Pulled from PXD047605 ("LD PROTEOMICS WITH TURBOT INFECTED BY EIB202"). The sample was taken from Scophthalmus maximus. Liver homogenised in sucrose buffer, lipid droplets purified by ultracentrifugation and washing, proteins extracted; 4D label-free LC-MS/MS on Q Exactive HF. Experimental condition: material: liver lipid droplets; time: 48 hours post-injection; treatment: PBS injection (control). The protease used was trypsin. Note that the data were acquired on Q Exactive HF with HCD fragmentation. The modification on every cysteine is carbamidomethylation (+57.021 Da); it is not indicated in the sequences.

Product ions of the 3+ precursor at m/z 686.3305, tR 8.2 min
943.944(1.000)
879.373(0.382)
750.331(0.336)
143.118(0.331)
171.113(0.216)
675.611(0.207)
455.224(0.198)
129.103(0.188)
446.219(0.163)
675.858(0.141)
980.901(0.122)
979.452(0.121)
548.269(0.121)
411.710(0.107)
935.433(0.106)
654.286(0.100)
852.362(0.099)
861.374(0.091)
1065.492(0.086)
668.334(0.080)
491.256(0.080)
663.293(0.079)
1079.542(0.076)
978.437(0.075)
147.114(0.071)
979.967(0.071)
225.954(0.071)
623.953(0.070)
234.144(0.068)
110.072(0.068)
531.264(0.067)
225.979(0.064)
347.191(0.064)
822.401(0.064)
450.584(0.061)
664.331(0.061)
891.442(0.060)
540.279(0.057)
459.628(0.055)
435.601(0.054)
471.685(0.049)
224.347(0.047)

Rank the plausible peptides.
VAPNRPVEESVESDGEQSK
Est. probability: 0.99

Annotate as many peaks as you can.
y1 (147.11); y2 (234.14); y5 (548.27); y6 (663.29); y7 (750.33); y8 (879.37); y9 (978.44); y17++ (943.94); y18++ (979.45); b2 (171.11); b10 (1079.54); b10++ (540.28); y1-H2O (129.10); y8-H2O (861.37); y17-NH3++ (935.43); b10-H2O++ (531.26); a2 (143.12)

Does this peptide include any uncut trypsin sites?
No site was missed.

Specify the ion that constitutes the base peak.
At m/z 943.944: y17++, corresponding to the last 17 residues (PNRPVEESVESDGEQSK), charge 2+.